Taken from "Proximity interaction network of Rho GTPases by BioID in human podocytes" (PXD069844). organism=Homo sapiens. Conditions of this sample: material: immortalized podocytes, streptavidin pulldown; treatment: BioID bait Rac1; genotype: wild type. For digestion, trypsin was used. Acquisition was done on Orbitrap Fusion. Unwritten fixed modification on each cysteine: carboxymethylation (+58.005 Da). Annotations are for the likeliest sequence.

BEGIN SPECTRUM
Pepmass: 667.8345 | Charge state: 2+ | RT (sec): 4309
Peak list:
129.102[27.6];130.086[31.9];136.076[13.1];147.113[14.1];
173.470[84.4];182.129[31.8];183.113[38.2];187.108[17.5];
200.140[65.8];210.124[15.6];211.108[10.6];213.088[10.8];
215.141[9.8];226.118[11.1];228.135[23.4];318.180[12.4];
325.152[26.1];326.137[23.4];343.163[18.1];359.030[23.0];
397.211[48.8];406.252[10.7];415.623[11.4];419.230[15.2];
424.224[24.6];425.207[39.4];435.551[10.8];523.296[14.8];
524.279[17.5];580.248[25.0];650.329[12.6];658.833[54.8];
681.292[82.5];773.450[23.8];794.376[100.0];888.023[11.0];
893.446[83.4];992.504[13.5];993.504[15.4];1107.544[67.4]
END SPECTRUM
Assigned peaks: 147.113 y1; 318.180 y3; 419.230 y4; 580.248 y5; 681.292 y6; 794.376 y7; 893.446 y8; 992.504 y9; 1107.544 y10; 228.135 b2; 343.163 b3; 129.102 y1-H2O; 130.086 y1-NH3; 210.124 b2-H2O; 211.108 b2-NH3; 325.152 b3-H2O; 326.137 b3-NH3; 424.224 b4-H2O; 425.207 b4-NH3; 523.296 b5-H2O; 524.279 b5-NH3; 200.140 a2; 658.833 precursor-H2O^2; 215.141 internal-IT; 993.504 y9 M+1
Top candidate: QVDVVITCTGNK
Estimated confidence: confident, 99%
Not ruled out: -
Modifications: only the fixed ones; Calculated mass: 1333.6548 Da; Bonds covered: 9 of 11; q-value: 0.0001; Protein match: S-adenosylhomocysteine hydrolase-like protein 1 (AHCYL1, O43865); Species: Homo sapiens; Neutral mass: 1333.654 Da